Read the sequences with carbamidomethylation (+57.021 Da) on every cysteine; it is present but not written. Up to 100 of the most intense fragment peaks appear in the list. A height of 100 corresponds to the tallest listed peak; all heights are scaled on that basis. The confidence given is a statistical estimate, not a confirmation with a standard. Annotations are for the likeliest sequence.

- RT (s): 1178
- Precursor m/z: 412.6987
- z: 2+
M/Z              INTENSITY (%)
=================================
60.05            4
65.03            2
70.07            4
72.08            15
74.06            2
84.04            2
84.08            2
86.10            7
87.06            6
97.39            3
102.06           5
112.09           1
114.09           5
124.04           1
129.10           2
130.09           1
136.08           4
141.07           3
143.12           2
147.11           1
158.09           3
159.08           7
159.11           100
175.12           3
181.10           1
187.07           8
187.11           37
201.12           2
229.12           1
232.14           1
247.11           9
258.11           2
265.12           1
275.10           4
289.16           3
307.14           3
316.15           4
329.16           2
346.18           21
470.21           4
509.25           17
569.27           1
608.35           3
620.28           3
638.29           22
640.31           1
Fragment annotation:
| m/z | ion |
|---|---|
| 175.12 | y1 |
| 232.14 | y2 |
| 289.16 | y3 |
| 346.18 | y4 |
| 509.25 | y5 |
| 638.29 | y6 |
| 187.11 | b2 |
| 316.15 | b3 |
| 158.09 | y1-NH3 |
| 329.16 | y4-NH3 |
| 620.28 | y6-H2O |
| 60.05 | a1 |
| 159.11 | a2 |
| 201.12 | internal-VE-CO |
| 229.12 | internal-VE |
| 72.08 | immonium V |
| 84.04 | immonium E-H2O |
| 102.06 | immonium E |
| 112.09 | immonium R-NH3 |
| 136.08 | immonium Y |
Best candidate: SVEYGGGR (0.99)
PTMs: none
Chemical formula: C34H53N11O13
Precursor mass error: +0.5 ppm
Share of listed intensity explained: 74%
Bonds covered: 6 of 7
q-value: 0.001
From protein: Protein disulfide-isomerase (PLOB_00012322, A0ABN8QYD3)
Position in protein: 114-121
Taxon: Porites lobata
Order not fixed by the main ion series: S1-V2

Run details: Taxon: Porites lobata. Sample details: material: coral fragment; extract: host S9 post-mitochondrial protein fraction, tryptic digest. Digestion was done with trypsin. Spectra were recorded on Q Exactive using HCD fragmentation.